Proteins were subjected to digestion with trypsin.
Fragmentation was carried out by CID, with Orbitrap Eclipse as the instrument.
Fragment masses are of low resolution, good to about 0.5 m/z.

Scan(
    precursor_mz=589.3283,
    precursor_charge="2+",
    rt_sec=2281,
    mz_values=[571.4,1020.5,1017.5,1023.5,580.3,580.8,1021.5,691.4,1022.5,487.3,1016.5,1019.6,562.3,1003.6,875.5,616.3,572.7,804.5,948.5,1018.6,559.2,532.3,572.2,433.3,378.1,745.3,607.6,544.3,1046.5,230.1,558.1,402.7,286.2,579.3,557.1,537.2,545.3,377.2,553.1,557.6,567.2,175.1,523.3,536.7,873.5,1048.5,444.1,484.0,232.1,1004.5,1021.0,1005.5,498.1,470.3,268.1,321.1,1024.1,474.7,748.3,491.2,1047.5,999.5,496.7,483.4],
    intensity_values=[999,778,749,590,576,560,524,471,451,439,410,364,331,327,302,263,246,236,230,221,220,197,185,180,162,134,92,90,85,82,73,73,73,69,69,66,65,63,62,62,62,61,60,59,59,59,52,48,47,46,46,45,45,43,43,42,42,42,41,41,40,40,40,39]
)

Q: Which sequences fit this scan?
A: (tmtpro)-QEELAQR
Assignment confidence: 99%

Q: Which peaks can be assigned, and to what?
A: 175.1 (y1 +R); 487.3 (y4 +LAQ); 616.3 (y5 +E); 745.3 (y6 +E); 433.3 (b1 +(tmtpro)-Q); 562.3 (b2 +E); 691.4 (b3 +E); 804.5 (b4 +L); 875.5 (b5 +A); 1003.6 (b6 +Q); 286.2 (y2-NH3); 470.3 (y4-NH3); 544.3 (b2-H2O); 580.3 (p-H2O++); 1004.5 (b6 isotope)

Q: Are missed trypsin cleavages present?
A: No site was missed.

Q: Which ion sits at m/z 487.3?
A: Ion y4 is the peak at m/z 487.3: the last 4 residues (LAQR), charge 1+.